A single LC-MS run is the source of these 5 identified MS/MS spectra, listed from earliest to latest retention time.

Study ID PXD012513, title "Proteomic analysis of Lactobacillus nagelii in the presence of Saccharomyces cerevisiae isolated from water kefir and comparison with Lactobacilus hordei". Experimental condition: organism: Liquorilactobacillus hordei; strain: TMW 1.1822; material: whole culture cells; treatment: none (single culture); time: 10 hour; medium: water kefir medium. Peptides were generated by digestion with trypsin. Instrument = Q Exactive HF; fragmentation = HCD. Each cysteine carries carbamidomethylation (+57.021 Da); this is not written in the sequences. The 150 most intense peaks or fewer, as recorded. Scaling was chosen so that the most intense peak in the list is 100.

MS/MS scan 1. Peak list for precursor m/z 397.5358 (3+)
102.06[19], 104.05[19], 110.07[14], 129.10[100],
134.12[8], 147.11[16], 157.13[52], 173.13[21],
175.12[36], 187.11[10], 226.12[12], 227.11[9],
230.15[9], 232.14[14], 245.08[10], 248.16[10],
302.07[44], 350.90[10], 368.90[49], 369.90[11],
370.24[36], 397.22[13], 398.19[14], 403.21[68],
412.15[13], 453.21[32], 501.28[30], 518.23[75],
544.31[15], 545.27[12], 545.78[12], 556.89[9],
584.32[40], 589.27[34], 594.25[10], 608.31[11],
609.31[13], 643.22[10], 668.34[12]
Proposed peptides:
- KGLAMTADGNGR (99%)
Assigned peaks: [(104.05, "imm. M"), (175.12, "y1+"), (232.14, "y2+"), (370.24, "b4+"), (403.21, "y4+"), (501.28, "b5+"), (518.23, "y5+"), (584.32, "b6-H2O+"), (589.27, "y6+")]

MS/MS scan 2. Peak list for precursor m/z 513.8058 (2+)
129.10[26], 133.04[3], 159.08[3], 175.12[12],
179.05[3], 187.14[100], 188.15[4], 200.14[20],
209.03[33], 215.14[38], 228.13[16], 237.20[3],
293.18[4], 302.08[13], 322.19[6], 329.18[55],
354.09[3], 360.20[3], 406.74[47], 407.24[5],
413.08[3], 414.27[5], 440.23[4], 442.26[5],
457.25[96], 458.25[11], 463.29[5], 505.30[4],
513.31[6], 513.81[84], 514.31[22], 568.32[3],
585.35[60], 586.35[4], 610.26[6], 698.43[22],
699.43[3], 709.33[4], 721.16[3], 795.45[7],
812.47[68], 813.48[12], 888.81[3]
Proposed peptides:
- TINIKPANR (99%)
Assigned peaks: [(175.12, "y1+"), (187.14, "a2+"), (188.15, "a2+ isotope"), (200.14, "internal IN-CO"), (215.14, "b2+"), (228.13, "internal IN"), (293.18, "y5++"), (329.18, "b3+"), (360.20, "y3+"), (406.74, "y7++"), (407.24, "y7++ isotope"), (440.23, "y4-NH3+"), (457.25, "y4+"), (458.25, "y4+ isotope"), (463.29, "y8++"), (505.30, "precursor-NH3++"), (513.81, "precursor++"), (514.31, "precursor++ isotope"), (568.32, "y5-NH3+"), (585.35, "y5+"), (586.35, "y5+ isotope"), (698.43, "y6+"), (699.43, "y6+ isotope"), (795.45, "y7-NH3+"), (812.47, "y7+"), (813.48, "y7+ isotope")]

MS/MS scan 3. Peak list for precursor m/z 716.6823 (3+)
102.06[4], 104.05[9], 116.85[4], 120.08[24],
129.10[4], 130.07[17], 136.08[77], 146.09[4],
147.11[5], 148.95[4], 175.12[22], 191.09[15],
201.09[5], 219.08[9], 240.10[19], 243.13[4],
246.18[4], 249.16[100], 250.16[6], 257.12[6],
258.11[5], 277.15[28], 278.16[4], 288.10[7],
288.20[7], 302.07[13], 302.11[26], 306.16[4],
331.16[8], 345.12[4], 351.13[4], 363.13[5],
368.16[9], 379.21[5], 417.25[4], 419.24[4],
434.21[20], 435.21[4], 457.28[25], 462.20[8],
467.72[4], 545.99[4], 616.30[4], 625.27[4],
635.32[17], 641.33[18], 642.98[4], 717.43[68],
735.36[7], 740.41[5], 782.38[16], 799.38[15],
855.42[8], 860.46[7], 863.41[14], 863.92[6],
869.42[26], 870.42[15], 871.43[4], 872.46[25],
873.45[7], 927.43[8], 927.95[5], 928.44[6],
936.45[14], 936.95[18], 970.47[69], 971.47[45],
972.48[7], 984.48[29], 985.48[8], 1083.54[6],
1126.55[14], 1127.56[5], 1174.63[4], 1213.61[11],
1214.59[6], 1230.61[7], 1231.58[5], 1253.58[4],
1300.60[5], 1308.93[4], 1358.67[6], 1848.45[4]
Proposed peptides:
- YIEQQQQFVEDVSHELR (99%)
Assigned peaks: [(102.06, "imm. E"), (120.08, "imm. F"), (136.08, "imm. Y"), (175.12, "y1+"), (240.10, "internal EQ-H2O"), (243.13, "internal IE"), (249.16, "a2+"), (250.16, "a2+ isotope"), (257.12, "internal QQ"), (258.11, "internal EQ"), (277.15, "b2+"), (278.16, "b2+ isotope"), (288.20, "y2+"), (417.25, "y3+"), (641.33, "y5+"), (735.36, "y12-NH3++"), (740.41, "y6+"), (799.38, "y13-NH3++"), (855.42, "y7+"), (863.41, "y14-NH3++"), (863.92, "y14-NH3++ isotope"), (927.43, "y15-H2O++"), (927.95, "y15-NH3++"), (928.44, "y15-NH3++ isotope"), (936.45, "y15++"), (936.95, "y15++ isotope"), (984.48, "y8+"), (985.48, "y8+ isotope"), (1083.54, "y9+"), (1230.61, "y10+"), (1358.67, "y11+")]
Further peaks fit a co-eluting peptide: MSSGVTSFSELMR, charge 2, m/z 716.33; its peaks: b2+ 219.08, y2+ 306.16, b4+ 363.13, y3+ 419.24, b5+ 462.20, y5+ 635.32, y6+ 782.38, y7+ 869.42, y8+ 970.47, y10+ 1126.55

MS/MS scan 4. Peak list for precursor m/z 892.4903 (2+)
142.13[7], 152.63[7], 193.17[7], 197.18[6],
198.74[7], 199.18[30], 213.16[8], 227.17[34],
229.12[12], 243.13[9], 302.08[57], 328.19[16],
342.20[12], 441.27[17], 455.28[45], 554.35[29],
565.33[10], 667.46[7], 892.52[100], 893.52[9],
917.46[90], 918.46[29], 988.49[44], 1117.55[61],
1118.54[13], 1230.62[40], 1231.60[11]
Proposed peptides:
- LIVEVLEAPENSETLK (90%)
Assigned peaks: [(199.18, "a2+"), (213.16, "internal IV"), (227.17, "b2+"), (229.12, "internal VE"), (243.13, "internal LE"), (328.19, "internal VEV"), (342.20, "internal IVE"), (441.27, "internal IVEV"), (455.28, "b4+"), (554.35, "b5+"), (917.46, "y8+"), (918.46, "y8+ isotope"), (988.49, "y9+"), (1230.62, "y11+")]

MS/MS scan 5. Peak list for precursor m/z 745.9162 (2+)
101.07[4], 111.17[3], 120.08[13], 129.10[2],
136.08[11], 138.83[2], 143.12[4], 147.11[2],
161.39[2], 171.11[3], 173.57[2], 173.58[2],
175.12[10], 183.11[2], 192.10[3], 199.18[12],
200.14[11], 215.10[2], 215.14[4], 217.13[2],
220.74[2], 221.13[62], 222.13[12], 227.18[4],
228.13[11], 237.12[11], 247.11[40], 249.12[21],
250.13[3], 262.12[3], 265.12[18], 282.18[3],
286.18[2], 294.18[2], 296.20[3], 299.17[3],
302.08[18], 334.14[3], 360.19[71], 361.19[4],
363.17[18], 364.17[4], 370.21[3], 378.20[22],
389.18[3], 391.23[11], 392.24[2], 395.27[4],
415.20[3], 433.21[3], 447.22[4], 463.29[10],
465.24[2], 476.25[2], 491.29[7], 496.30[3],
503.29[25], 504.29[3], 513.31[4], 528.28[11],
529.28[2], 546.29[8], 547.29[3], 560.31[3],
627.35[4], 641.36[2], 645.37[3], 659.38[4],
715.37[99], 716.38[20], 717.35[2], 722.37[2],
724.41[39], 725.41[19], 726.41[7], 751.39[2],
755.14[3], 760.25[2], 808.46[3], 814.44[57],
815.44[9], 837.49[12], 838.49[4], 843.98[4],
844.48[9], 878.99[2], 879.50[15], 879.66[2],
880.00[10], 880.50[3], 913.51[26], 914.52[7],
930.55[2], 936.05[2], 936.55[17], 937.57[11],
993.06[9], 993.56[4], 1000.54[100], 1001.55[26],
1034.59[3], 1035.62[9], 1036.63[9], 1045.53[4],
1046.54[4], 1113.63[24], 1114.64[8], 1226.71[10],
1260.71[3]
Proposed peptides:
- YTLISVVPDINTR (99%)
Assigned peaks: [(136.08, "imm. Y"), (175.12, "y1+"), (199.18, "internal LI-CO"), (200.14, "internal IN-CO"), (215.14, "internal TL"), (227.18, "internal LI"), (228.13, "internal IN"), (237.12, "a2+"), (247.11, "b2-H2O+"), (265.12, "b2+"), (286.18, "internal SVV"), (296.20, "internal VVP"), (360.19, "b3-H2O+"), (361.19, "b3-H2O+ isotope"), (378.20, "b3+"), (463.29, "a4+"), (491.29, "b4+"), (503.29, "y4+"), (504.29, "y4+ isotope"), (560.31, "b5-H2O+"), (659.38, "b6-H2O+"), (715.37, "y6+"), (716.38, "y6+ isotope"), (814.44, "y7+"), (815.44, "y7+ isotope"), (913.51, "y8+"), (914.52, "y8+ isotope"), (1000.54, "y9+"), (1001.55, "y9+ isotope"), (1113.63, "y10+"), (1114.64, "y10+ isotope"), (1226.71, "y11+")]
Further peaks fit a co-eluting peptide: TFNLAALQNSHVVIPNPQIR, charge 3, m/z 744.75; its peaks: b2+ 249.12, b3+ 363.17, b4+ 476.25, y4+ 513.31, b5+ 547.29, y5+ 627.35, y6+ 724.41, y7+ 837.49